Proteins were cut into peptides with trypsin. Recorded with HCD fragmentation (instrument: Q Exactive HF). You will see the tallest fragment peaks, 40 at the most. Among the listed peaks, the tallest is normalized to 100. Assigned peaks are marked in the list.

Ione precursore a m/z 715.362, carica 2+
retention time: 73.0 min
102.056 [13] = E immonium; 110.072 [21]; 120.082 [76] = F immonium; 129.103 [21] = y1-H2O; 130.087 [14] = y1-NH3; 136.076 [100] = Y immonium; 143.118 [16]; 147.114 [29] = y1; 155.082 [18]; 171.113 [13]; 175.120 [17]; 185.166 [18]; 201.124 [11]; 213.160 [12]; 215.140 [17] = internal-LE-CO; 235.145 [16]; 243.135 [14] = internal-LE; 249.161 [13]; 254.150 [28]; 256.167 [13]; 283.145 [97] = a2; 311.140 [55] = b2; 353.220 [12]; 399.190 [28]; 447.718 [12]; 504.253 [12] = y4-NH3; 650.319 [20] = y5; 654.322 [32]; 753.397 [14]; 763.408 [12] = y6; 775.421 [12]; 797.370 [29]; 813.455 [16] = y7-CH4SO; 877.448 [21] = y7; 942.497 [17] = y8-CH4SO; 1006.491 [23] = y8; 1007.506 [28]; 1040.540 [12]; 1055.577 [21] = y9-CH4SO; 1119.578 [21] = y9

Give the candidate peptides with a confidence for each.
FYLENLEQM[+15.9949]VK, very strong
Probably mixed in: RPHDYQPLPGM[+15.9949]SENPSVYVPGVVSTVVPDSAHK [z=5] - 654.322 (y6), 753.397 (y7), 797.370 (b6), 1007.506 (b8), 1040.540 (y10)